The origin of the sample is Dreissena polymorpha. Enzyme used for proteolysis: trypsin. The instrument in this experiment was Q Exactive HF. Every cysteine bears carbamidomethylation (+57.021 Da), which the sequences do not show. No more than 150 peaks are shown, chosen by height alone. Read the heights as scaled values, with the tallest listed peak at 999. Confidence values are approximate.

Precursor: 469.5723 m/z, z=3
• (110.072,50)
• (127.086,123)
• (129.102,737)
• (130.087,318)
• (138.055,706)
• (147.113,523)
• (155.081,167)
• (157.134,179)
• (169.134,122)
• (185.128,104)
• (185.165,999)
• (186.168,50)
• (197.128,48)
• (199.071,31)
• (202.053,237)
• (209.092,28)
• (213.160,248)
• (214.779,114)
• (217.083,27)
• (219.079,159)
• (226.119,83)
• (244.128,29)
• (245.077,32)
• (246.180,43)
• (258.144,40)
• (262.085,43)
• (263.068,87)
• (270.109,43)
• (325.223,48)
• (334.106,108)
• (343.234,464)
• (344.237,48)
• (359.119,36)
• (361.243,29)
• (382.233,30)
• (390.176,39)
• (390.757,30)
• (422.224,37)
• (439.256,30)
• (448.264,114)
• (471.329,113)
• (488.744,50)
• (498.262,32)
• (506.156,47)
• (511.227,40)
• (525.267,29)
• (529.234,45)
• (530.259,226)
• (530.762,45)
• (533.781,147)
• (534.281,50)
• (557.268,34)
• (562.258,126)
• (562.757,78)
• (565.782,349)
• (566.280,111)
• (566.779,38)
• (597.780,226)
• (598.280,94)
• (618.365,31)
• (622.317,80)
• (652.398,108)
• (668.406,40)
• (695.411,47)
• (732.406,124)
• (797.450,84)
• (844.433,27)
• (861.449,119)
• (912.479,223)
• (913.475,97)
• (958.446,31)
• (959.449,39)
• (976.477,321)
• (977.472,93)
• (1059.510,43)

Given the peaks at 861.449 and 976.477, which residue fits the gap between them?
The gap comes to 115.028. The residue that fits is aspartate (D), residue mass 115.027.

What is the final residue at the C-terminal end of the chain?
Lysine (K).

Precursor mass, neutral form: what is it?
M = (m/z − 1.00728) × 3 = 1405.695 Da.

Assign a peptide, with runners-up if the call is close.
#1 VLAM(+15.99)DENM(+15.99)KPVK (near certain, 99%)

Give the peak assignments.
129.102: y1-H2O | 130.087: y1-NH3 | 147.113: y1 | 157.134: int(LA-CO) | 169.134: int(PV-CO) | 185.128: int(LA) | 185.165: a2 | 186.168: a2 M+1 | 197.128: int(PV) | 213.160: b2 | 217.083: int(DE-CO) | 219.079: int(AM(+15.99)) | 245.077: int(DE) | 246.180: y2 | 262.085: int(NM(+15.99)) | 263.068: int(M(+15.99)D) | 325.223: y3-H2O | 334.106: int(AM(+15.99)D) | 343.234: y3 | 344.237: y3 M+1 | 359.119: int(DEN) | 422.224: y7-H2O++ | 471.329: y4 | 488.744: y8++ | 506.156: int(M(+15.99)DEN) | 530.259: y9-CH4SO++ | 530.762: y9-CH4SO++ M+1 | 562.258: y9++ | 562.757: y9++ M+1 | 565.782: y10-CH4SO++ | 566.280: y10-CH4SO++ M+1 | 566.779: y10-CH4SO++ M+2 | 597.780: y10++ | 598.280: y10++ M+1 | 618.365: y5 | 668.406: y6-CH4SO | 732.406: y6 | 797.450: y7-CH4SO | 861.449: y7 | 912.479: y8-CH4SO | 913.475: y8-CH4SO M+1 | 959.449: y8-NH3 | 976.477: y8 | 977.472: y8 M+1 | 1059.510: y9-CH4SO

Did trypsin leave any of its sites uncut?
Zero.

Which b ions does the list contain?
b2.